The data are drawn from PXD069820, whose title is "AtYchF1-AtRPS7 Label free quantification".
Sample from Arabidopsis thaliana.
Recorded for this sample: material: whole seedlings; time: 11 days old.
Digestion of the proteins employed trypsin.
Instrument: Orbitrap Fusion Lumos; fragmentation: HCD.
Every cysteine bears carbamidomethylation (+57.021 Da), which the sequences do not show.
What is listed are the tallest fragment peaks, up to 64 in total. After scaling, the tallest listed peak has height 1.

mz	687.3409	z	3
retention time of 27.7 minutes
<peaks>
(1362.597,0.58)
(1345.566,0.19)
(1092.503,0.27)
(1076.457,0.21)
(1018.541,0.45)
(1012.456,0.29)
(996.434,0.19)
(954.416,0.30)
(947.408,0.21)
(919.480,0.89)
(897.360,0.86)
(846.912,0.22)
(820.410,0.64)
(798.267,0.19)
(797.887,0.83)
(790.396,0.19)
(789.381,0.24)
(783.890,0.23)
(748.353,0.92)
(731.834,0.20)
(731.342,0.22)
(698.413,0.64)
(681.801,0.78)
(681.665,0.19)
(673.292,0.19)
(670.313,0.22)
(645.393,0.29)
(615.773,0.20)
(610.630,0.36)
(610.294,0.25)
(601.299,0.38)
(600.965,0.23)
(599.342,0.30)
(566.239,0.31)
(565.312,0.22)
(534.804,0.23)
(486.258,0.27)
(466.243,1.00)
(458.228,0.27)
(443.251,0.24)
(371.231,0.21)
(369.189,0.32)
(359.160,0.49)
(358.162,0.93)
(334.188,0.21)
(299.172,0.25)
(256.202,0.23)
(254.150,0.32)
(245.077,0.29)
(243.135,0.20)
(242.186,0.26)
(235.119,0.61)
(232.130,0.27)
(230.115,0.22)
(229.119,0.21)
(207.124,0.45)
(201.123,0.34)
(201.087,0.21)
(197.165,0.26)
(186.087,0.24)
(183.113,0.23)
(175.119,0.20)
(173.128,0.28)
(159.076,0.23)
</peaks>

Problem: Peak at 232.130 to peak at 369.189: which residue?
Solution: Here the gap is 137.059, a match for histidine (H) with its residue mass of 137.059.

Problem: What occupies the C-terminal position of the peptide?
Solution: Asparagine (N)

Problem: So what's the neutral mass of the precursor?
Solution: That works out to 2059.001 Da: (m/z − 1.00728) × 3.

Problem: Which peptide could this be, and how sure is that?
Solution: KLEDIVPSSHNCDVPHVN
Chance of being right: 90%
Lower-ranked matches: nothing close

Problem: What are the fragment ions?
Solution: y2 (232.13); b4-NH3(2+) (235.12); b2 (242.19); int VPH (334.19); int LED (358.16); y3 (369.19); b3 (371.23); y4 (466.24); b4 (486.26); y5 (565.31); b5 (599.34); y12-NH3(2+) (673.29); parent-NH3(3+) (681.67); y12(2+) (681.80); b6 (698.41); y13(2+) (731.34); b13(2+) (748.35); b14-NH3(2+) (789.38); b14(2+) (797.89); y8 (954.42); y12-NH3 (1345.57); y12 (1362.60)

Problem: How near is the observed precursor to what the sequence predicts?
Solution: The mass error is +10.5 ppm, as the calculated m/z is 687.3337.